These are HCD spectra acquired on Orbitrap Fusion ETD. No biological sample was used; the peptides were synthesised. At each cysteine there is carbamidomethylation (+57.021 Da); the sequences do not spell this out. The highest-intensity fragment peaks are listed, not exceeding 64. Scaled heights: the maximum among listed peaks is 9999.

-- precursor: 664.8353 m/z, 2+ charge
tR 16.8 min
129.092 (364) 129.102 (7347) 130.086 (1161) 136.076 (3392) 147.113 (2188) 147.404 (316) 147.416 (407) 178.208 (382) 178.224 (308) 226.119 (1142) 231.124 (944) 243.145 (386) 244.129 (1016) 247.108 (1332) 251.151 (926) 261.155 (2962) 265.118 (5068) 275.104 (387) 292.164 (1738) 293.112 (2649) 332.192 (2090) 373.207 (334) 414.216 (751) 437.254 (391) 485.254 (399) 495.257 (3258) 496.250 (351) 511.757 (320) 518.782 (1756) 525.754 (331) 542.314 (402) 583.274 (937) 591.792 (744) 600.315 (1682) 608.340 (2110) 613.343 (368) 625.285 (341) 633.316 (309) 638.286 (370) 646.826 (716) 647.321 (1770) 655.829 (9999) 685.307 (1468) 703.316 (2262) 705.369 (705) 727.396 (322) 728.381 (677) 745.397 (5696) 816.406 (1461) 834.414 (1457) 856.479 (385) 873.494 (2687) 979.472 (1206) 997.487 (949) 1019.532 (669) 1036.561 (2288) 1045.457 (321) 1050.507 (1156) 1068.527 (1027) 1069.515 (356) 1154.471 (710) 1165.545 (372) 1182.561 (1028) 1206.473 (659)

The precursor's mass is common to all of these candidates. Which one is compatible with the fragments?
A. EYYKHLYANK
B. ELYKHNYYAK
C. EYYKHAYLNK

(A)

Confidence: 99%
Ions assigned:
mz,ion
129.10,y1-H2O
130.09,y1-NH3
136.08,imm(Y)
147.11,y1
243.15,y2-H2O
244.13,y2-NH3
251.15,int HL
261.16,y2
265.12,a2
275.10,b2-H2O
292.16,int YK
293.11,b2
332.19,y3
373.21,y6 2+
414.22,int HLY
437.25,y7 2+
485.25,int HLYA
495.26,y4
518.78,y8 2+
525.75,b8-H2O 2+
542.31,int YKHL
583.27,b9-NH3 2+
591.79,b9 2+
600.32,y9 2+
608.34,y5
655.83,parent-H2O 2+
703.32,b5-H2O
728.38,y6-NH3
745.40,y6
816.41,b6-H2O
834.41,b6
856.48,y7-NH3
873.49,y7
979.47,b7-H2O
997.49,b7
1019.53,y8-NH3
1036.56,y8
1050.51,b8-H2O
1068.53,b8
1069.52,b8 13C
1165.55,b9-NH3
1182.56,b9